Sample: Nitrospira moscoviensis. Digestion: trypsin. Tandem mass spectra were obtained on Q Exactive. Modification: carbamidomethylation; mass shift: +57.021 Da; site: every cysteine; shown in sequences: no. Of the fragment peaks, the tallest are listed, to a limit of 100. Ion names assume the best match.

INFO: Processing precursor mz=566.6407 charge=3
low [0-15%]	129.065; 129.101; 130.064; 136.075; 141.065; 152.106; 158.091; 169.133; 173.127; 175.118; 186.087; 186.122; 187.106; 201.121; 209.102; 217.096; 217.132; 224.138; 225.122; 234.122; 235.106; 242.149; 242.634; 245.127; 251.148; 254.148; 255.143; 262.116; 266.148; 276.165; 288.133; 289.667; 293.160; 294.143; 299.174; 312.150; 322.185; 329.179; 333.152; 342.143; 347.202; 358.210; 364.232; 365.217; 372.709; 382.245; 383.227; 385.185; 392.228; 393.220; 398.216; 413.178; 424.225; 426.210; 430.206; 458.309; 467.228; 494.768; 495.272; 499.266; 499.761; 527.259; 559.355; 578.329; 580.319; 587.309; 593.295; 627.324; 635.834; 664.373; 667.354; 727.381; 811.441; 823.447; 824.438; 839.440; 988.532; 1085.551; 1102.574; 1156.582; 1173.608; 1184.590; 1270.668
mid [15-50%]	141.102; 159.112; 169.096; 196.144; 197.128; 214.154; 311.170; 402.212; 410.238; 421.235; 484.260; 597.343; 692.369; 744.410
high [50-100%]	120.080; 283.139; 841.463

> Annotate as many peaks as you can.
175.12 [y1 +R], 276.17 [y2 +T], 347.20 [y3 +A], 484.26 [y4 +H], 242.63 [y4^2], 597.34 [y5 +I], 299.17 [y5^2], 744.41 [y6 +F], 372.71 [y6^2], 841.46 [y7 +P], 421.24 [y7^2], 988.53 [y8 +F], 494.77 [y8^2], 1102.57 [y9 +N], 1173.61 [y10 +A], 587.31 [y10^2], 1270.67 [y11 +P], 635.83 [y11^2], 242.15 [b2 +QL], 329.18 [b3 +S], 158.09 [y1-NH3], 234.12 [y4-NH3^2], 580.32 [y5-NH3], 727.38 [y6-NH3], 823.45 [y7-H2O], 824.44 [y7-NH3], 1085.55 [y9-NH3], 1156.58 [y10-NH3], 627.32 [y11-NH3^2], 224.14 [b2-H2O], 225.12 [b2-NH3], 311.17 [b3-H2O], 312.15 [b3-NH3], 410.24 [b4-H2O], 578.33 [b6-H2O], 692.37 [b7-H2O], 839.44 [b8-H2O], 667.35 [b12-H2O^2], 214.15 [a2], 141.10 [internal PA-CO], 159.11 [internal SV-CO], 169.10 [internal PA], 169.13 [internal VP-CO], 173.13 [internal LS-CO], 186.09 [internal AN], 187.11 [internal SV], 197.13 [internal VP], 201.12 [internal LS], 209.10 [internal HA], 217.13 [internal FP-CO], 245.13 [internal FP], 251.15 [internal IH], 262.12 [internal NF], 283.14 [internal PAN], 322.19 [internal IHA], 333.15 [internal ANF], 358.21 [internal PFI], 398.22 [internal FIH], 430.21 [internal PANF], 495.27 [internal PFIH], 527.26 [internal PANFP], 120.08 [imm(F)]

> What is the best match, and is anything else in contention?
  QLSVPANFPFIHATR	high

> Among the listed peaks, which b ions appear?
b2 and b3.

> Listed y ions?
y1, y2, y3, y4, y5, y6, y7, y8, y9, y10 and y11.

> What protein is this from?
Xaa-Pro aminopeptidase (pepP, A0A0K2GFL6), residues 103 to 117.

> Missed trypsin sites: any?
No missed sites.